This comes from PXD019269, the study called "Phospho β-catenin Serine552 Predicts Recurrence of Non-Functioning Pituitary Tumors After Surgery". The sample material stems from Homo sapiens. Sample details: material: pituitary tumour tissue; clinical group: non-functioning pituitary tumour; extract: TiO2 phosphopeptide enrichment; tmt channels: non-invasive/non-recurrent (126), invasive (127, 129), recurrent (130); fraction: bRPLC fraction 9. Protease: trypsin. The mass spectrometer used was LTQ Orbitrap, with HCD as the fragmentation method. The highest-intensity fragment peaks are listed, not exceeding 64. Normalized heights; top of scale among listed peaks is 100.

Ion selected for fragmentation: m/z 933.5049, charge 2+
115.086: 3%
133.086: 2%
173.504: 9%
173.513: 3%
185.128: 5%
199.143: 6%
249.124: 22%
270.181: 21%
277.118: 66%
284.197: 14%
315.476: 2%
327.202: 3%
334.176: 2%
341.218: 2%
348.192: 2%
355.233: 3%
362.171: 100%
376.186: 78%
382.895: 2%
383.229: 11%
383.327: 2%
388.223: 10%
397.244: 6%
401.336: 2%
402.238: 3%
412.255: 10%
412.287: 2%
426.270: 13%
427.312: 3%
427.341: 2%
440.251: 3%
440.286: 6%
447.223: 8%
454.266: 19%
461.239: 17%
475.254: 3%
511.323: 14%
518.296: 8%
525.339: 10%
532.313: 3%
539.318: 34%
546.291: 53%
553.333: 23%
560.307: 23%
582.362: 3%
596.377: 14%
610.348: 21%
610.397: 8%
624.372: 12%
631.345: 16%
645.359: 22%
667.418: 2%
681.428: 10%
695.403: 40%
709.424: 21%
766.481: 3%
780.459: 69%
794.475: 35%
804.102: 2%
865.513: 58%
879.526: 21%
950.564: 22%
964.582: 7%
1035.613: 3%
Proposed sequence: not identified
Measured neutral mass: 1864.995 Da